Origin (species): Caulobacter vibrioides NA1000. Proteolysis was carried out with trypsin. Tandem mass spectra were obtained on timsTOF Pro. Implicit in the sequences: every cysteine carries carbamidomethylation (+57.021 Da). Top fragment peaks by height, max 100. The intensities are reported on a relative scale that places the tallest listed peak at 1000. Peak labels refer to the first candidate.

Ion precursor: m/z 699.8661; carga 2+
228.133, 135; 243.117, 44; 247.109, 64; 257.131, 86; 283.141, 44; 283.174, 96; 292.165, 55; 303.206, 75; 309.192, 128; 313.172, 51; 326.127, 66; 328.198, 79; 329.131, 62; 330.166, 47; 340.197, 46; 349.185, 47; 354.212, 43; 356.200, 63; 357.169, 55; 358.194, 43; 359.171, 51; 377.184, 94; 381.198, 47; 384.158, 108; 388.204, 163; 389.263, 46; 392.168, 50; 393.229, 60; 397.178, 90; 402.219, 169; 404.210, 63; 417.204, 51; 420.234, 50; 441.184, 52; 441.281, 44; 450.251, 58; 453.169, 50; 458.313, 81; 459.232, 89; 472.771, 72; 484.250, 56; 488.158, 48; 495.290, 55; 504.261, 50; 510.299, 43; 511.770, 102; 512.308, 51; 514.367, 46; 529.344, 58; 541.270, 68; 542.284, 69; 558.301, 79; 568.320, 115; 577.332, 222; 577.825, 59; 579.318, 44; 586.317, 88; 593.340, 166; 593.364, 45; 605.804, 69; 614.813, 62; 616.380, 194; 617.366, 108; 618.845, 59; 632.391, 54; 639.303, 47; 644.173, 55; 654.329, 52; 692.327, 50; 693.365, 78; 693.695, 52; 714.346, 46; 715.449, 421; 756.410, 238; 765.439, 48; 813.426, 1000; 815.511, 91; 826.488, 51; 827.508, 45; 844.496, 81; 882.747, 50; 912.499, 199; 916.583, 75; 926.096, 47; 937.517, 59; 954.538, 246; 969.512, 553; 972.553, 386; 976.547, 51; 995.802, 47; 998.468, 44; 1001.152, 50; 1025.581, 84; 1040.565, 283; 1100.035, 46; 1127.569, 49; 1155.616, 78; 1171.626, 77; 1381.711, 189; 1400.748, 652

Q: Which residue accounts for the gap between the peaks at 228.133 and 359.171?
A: The peaks are 131.038 apart, matching methionine (M) with residue mass 131.040.

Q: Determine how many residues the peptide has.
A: Peptide length = 14 residues.

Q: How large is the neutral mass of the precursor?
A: (m/z − 1.00728) × 2 = 1397.718 Da.

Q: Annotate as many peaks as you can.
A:
y(5)	593.340
y(6)	756.410
y(7)	813.426
y(8)	912.499
y(9)	969.512
y(10)	1040.565
y(12)++	614.813
b(3)	228.133
b(4)	359.171
GVGY internal	377.184
GYY internal	384.158

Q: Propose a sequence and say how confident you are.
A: GLGMAGVGYYAALR, probability 99%

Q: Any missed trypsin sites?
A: None were missed.

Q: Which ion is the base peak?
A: Peak at m/z 813.426, assigned y(7): the last 7 residues (GYYAALR), charge 1+.